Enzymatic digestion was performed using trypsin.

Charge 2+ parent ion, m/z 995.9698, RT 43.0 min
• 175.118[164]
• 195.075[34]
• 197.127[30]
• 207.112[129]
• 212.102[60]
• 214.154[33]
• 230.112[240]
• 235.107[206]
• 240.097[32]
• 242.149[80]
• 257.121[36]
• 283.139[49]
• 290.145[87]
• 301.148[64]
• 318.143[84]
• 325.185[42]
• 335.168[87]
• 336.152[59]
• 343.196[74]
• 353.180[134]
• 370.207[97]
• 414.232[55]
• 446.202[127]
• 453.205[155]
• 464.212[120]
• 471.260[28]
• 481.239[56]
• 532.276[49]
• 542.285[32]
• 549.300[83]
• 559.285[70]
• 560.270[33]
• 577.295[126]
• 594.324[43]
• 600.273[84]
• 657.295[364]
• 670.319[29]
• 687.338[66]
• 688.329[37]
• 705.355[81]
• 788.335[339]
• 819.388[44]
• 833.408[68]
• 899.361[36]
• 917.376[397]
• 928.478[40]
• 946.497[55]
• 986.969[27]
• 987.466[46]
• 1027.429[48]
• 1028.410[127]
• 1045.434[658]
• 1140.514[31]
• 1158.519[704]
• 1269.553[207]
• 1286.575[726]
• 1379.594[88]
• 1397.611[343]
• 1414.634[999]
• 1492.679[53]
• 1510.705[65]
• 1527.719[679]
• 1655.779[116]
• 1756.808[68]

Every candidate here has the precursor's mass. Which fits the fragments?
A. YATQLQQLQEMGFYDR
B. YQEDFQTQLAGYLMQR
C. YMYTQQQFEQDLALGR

A fits best.

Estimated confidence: very high
Peak annotations: 175.118 [y1] | 207.112 [a2] | 212.102 [int. TQ-H2O] | 214.154 [int. QL-CO] | 230.112 [int. TQ] | 235.107 [b2] | 242.149 [int. QL] | 257.121 [int. QQ] | 283.139 [int. ATQ-H2O] | 290.145 [y2] | 301.148 [int. ATQ] | 318.143 [b3-H2O] | 325.185 [int. TQL-H2O] | 336.152 [b3] | 343.196 [int. TQL] | 370.207 [int. QLQ] | 414.232 [int. ATQL] | 446.202 [b4-H2O] | 453.205 [y3] | 464.212 [b4] | 549.300 [a5] | 559.285 [b5-H2O] | 560.270 [b5-NH3] | 577.295 [b5] | 600.273 [y4] | 657.295 [y5] | 687.338 [b6-H2O] | 688.329 [b6-NH3] | 705.355 [b6] | 788.335 [y6] | 819.388 [y13-H2O++] | 833.408 [b7] | 899.361 [y7-H2O] | 917.376 [y7] | 928.478 [b8-H2O] | 946.497 [b8] | 986.969 [p-H2O++] | 987.466 [p-H2O++ M+1] | 1027.429 [y8-H2O] | 1028.410 [y8-NH3] | 1045.434 [y8] | 1140.514 [y9-H2O] | 1158.519 [y9] | 1269.553 [y10-NH3] | 1286.575 [y10] | 1397.611 [y11-NH3] | 1414.634 [y11] | 1510.705 [y12-NH3] | 1527.719 [y12] | 1655.779 [y13] | 1756.808 [y14]